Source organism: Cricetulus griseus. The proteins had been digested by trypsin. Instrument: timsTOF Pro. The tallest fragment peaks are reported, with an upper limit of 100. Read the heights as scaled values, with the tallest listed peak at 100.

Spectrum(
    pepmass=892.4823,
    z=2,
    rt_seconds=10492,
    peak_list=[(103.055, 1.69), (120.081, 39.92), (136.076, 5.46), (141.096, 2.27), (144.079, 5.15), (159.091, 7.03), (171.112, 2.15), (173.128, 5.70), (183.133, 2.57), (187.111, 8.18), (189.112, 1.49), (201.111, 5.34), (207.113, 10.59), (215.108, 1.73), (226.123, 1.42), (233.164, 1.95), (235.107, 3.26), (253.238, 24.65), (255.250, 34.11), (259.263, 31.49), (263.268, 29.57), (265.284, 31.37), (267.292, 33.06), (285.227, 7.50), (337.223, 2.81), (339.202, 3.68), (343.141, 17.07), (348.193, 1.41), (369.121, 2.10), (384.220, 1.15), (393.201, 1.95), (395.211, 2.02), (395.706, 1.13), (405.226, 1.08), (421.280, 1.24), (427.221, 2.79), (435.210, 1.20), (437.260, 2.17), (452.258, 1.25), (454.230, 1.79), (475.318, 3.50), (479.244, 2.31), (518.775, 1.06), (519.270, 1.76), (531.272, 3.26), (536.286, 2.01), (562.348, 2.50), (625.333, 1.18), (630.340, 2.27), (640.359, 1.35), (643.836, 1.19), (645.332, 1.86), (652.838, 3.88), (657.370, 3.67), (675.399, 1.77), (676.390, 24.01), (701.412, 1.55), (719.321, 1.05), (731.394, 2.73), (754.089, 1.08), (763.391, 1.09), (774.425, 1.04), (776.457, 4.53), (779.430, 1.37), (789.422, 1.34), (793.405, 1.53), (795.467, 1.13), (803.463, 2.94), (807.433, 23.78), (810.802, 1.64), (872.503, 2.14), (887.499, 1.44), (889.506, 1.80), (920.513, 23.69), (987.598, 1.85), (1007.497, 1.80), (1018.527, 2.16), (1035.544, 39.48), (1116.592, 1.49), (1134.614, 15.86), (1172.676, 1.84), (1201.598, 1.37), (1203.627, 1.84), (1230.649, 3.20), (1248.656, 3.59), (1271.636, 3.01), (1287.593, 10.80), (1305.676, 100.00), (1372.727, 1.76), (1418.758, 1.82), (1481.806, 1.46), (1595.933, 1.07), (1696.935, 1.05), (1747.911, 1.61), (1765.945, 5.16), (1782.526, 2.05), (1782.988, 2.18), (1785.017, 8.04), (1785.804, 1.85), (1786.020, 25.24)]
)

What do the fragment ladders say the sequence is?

The precursor ion (m/z 892.4823, charge 2+) has a neutral mass of 1782.950 Da.

Start at 1.007 (a proton) and follow the b series from the N-terminus:
b2 475.318: +474.311 = a gap consistent with A + V, or G + L/I, after taking off the terminal +304.21
b3 562.348: +87.030 = S
b4 676.390: +114.042 = N
b5 807.433: +131.043 = M
b6 920.513: +113.080 = L/I
b7 1035.544: +115.031 = D
b8 1134.614: +99.070 = V
b9 1248.656: +114.042 = N
b10 1305.676: +57.020 = G
b11 1418.758: +113.082 = L/I
Delta mass, final b ion to full peptide (MH+ minus water): 347.19 = a stretch of undetermined residues

These singly charged ions give only part of the sequence: (474.311 Da)SNMLDVNGL(347.19 Da). Mass does not tell L from I, so L stands for either.

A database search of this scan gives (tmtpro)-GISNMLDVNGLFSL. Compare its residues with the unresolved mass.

(tmtpro)-GI accounts for the 474.311 gap (calc. 474.313).
FSL accounts for the 347.19 gap (calc. 347.185).
The peptide's calculated mass is 1782.951 Da.

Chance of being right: 0.99
Annotation: 475.32 -> b2, 562.35 -> b3, 676.39 -> b4, 807.43 -> b5, 920.51 -> b6, 1035.54 -> b7, 1134.61 -> b8, 1248.66 -> b9, 1305.68 -> b10, 1418.76 -> b11, 348.19 -> y3-H2O, 789.42 -> b5-H2O, 1116.59 -> b8-H2O, 1230.65 -> b9-H2O, 171.11 -> internal GL, 207.11 -> internal FS-CO, 235.11 -> internal FS, 384.22 -> internal VNGL, 120.08 -> F immonium